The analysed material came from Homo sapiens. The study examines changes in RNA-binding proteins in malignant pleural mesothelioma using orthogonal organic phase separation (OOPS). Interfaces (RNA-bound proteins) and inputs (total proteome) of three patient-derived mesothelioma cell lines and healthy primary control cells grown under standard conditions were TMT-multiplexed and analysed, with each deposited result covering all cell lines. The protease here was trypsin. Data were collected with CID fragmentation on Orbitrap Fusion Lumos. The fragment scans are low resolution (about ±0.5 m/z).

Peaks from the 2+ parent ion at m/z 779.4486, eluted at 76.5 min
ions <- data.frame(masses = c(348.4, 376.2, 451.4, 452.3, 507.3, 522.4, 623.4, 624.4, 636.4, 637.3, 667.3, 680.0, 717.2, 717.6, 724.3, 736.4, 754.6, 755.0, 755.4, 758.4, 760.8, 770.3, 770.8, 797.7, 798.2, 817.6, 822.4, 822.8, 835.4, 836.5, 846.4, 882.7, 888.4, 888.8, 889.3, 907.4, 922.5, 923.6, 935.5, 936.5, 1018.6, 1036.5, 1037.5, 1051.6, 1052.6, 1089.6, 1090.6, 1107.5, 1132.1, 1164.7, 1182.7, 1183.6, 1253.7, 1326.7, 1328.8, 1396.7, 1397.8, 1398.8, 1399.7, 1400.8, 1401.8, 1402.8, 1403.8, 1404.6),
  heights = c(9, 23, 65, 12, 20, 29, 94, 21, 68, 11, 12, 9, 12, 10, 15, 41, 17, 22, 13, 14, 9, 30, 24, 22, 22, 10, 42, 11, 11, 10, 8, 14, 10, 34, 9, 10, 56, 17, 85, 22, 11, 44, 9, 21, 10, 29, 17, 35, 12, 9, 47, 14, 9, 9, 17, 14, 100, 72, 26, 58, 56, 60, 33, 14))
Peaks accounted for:
623.4: y3
935.5: b5
636.4: b3
451.4: y1
922.5: y5
1182.7: y7
1036.5: b6
822.4: b4
736.4: y4
1107.5: b7
770.3: prec-H2O++
1089.6: b7-H2O
522.4: y2
376.2: b1
936.5: b5 M+1
1051.6: y6
624.4: y3 M+1
507.3: b2
1090.6: b7-H2O M+1
923.6: y5 M+1
1183.6: y7 M+1
452.3: y1 M+1
1018.6: b6-H2O
637.3: b3 M+1
1052.6: y6 M+1
348.4: a1
1037.5: b6 M+1
Hits:
1) (tmtpro)-AMEWITAK(tmtpro)	confident
PTMs: a TMTpro tag on the N-terminus and a TMTpro tag on K8; Chemical formula: C59[13C]14H118N12[15N]4O18S; Precursor mass error: -3.5 ppm; Bond coverage: 7 of 7; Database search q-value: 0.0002; Protein match: ATP-dependent 6-phosphofructokinase, platelet type (PFKP, Q01813); Location: 693-700; Protein's organism: Homo sapiens; Precursor neutral mass: 1556.883 Da